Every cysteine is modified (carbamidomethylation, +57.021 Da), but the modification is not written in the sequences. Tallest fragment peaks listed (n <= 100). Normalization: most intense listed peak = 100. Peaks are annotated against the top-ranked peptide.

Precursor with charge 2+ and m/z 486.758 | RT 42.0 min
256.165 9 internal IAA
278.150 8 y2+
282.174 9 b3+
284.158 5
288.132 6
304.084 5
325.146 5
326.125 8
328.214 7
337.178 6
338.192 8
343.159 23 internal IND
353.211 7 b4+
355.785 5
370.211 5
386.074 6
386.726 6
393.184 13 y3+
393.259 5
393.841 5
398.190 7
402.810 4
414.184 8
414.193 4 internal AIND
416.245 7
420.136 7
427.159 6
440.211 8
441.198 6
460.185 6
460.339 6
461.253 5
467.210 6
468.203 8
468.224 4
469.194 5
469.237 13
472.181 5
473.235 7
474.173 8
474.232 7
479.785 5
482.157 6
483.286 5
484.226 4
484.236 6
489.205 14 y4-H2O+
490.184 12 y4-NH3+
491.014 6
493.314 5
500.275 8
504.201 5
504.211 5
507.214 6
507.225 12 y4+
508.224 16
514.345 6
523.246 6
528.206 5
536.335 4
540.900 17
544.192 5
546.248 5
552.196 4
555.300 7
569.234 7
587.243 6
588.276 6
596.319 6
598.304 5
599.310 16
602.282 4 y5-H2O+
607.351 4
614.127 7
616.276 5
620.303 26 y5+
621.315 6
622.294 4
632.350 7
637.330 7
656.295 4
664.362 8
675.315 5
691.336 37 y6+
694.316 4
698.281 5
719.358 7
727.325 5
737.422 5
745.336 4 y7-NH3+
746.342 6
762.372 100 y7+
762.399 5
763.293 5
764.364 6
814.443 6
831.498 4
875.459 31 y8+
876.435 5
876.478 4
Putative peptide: PIAAINDMK (high, 99%)
PTMs: none
Calculated monoisotopic mass: 971.5110 Da
Matched intensity: 38%
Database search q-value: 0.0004
Measured neutral mass: 971.501 Da
Residues the ladder does not order: M8-K9

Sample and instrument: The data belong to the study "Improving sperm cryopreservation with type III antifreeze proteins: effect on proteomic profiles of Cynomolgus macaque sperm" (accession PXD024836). The sample: organism: Macaca fascicularis; material: sperm. Protease for the digest: trypsin. Analysis was carried out on timsTOF Pro.